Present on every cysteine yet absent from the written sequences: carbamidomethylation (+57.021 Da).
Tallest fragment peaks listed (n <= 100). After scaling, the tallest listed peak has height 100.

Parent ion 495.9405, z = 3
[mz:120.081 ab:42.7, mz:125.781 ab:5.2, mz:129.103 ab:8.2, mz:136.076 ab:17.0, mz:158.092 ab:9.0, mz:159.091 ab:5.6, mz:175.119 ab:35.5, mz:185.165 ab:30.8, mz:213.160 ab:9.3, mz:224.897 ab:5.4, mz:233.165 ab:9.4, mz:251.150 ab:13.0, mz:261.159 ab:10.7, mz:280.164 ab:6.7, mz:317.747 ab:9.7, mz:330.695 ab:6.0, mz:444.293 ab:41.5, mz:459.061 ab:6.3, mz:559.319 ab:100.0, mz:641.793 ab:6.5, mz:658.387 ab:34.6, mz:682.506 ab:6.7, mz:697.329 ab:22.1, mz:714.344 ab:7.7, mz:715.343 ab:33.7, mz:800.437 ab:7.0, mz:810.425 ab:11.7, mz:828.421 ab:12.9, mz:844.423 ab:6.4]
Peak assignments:
- F immonium, 120.08
- y1-NH3, 158.09
- y1, 175.12
- int LV-CO, 185.17
- int LV, 213.16
- b2, 251.15
- y5^2, 280.16
- y4, 444.29
- y5, 559.32
- y6, 658.39
- b6-H2O, 697.33
- b6, 715.34
- b7-H2O, 810.43
- b7, 828.42
Top hit: LHTEFSLVDGLVR
Estimated confidence: 99%
PTMs: none
Molecular formula: C67H108N18O20
Theoretical neutral mass: 1484.7987 Da
Error: +0.6 ppm
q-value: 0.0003
From protein: DNA polymerase III subunit alpha (dnaE, Q9HXZ1)
Observed mass: 1484.800 Da
Residues the ladder does not order: L1-H2, T3-S6, G10-V12

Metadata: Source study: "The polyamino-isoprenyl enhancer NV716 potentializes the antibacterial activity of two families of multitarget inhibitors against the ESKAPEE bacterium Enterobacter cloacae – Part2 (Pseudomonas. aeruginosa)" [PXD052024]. The biological material was derived from Pseudomonas aeruginosa BWHPSA046. Sample conditions: strain: PAO1; material: total cell lysate; extract: streptavidin enrichment of desthiobiotin-clicked proteins. For digestion, trypsin was used. Tandem mass spectra were obtained on Q Exactive Plus. Where isotope peaks gave a fragment's charge, it was converted to its singly charged m/z.